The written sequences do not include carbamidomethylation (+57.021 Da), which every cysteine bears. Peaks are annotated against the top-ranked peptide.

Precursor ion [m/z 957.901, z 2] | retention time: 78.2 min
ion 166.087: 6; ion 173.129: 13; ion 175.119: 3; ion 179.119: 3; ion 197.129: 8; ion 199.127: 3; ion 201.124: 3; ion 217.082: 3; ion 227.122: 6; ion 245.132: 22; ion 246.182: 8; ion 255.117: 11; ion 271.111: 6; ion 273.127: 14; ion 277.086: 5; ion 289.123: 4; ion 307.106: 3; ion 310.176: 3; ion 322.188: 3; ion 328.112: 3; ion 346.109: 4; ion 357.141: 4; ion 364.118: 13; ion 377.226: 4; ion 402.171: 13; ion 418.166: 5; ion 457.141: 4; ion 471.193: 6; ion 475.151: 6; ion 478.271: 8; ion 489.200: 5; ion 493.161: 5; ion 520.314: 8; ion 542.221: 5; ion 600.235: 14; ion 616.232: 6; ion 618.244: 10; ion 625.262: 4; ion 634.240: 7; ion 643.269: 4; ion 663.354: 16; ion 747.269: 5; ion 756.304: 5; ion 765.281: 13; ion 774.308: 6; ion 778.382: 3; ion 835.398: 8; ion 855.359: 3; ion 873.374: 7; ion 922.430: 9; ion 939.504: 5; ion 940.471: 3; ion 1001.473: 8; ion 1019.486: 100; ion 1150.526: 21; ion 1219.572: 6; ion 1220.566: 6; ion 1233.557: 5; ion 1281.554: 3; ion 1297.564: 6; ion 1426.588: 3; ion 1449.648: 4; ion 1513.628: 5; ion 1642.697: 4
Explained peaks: y10 (1019.49); a2 (245.13); y11 (1150.53); y6 (663.35); b5-H2O (600.24); b2 (273.13); b3 (402.17); internal SEM[Oxidation] (364.12); b6 (765.28); b2-H2O (255.12); b5 (618.24); y9 (922.43); y8 (835.40); y10-H2O (1001.47); y2 (246.18); y4 (478.27); y12 (1297.56); b4-H2O (471.19); b6-H2O (747.27); y12-CH4SO (1233.56); internal EM[Oxidation] (277.09); y14 (1513.63); internal ESEM[Oxidation] (493.16); b4 (489.20); internal PSGDGQ (542.22); y14-CH4SO (1449.65); internal SEM[Oxidation]-H2O (346.11); y15 (1642.70); y3 (377.23); internal PSGD (357.14); internal ES (217.08); y7 (778.38); y13 (1426.59)
Candidate: [Acetyl]-VMESEM[Oxidation]MPSGDGQTMVK
P(correct): 85%
Chemical formula: C76H127N19O30S4
Monoisotopic mass: 1913.7879 Da
Explained intensity: 70%
Backbone bonds with an ion: 13 of 16
Measured neutral mass: 1913.787 Da

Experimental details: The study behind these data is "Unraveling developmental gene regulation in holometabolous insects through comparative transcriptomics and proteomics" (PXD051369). The sample under study is from Bombyx mori. Sample conditions: material: whole animal; time: pupa, day 3 post-pupation; stage: pupa. Enzymatic digestion was performed using trypsin. Instrument: Orbitrap Exploris 480 (fragmentation by HCD).